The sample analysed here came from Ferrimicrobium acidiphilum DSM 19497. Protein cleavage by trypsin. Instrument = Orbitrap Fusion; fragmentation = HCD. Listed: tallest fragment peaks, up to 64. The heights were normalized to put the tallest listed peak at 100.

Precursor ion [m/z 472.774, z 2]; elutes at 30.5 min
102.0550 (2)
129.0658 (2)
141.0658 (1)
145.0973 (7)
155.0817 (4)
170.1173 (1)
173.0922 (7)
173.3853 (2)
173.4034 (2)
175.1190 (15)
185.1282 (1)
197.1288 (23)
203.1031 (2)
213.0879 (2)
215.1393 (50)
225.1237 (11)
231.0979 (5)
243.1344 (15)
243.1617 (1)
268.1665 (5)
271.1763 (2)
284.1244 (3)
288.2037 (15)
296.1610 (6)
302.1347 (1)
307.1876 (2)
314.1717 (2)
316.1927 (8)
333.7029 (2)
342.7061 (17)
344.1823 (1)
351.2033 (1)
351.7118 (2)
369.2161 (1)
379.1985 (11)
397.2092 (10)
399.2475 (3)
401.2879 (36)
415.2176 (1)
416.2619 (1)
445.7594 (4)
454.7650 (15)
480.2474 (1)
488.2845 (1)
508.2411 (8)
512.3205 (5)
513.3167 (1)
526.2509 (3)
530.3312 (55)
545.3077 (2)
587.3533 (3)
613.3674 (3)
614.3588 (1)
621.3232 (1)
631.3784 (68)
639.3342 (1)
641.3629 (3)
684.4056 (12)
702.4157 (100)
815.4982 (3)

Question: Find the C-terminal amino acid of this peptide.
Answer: Arginine, i.e. R.

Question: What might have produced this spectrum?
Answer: ELATELLR
Conf.: secure
Other possibilities: n/a

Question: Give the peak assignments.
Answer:
ion	m/z
a1	102.06
int AT-CO	145.10
int AT-H2O	155.08
int AT	173.09
y1	175.12
int LA	185.13
int TE-CO	203.10
int TE-H2O	213.09
a2	215.14
b2-H2O	225.12
int TE	231.10
b2	243.13
y2-NH3	271.18
int ATE-H2O	284.12
y2	288.20
b3-H2O	296.16
int ATE	302.13
y5-H2O²⁺	307.19
b3	314.17
y5²⁺	316.19
y6-H2O²⁺	342.71
int TEL	344.18
y6²⁺	351.71
b4-H2O	397.21
y7-H2O²⁺	399.25
y3	401.29
b4	415.22
y4-H2O	512.32
b5-H2O	526.25
y4	530.33
y5-H2O	613.37
y5	631.38
b6-H2O	639.33
y6-H2O	684.41
y6	702.42
y7	815.50

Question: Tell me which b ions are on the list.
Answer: b2, b3 and b4.

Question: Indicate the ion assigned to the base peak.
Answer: The peak at m/z 702.4157 is y6: the last 6 residues (ATELLR), charge 1+.

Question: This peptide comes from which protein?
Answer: Putative peptidoglycan biosynthesis protein MviN (mviN, A0A0D8FU20), residues 140 to 147.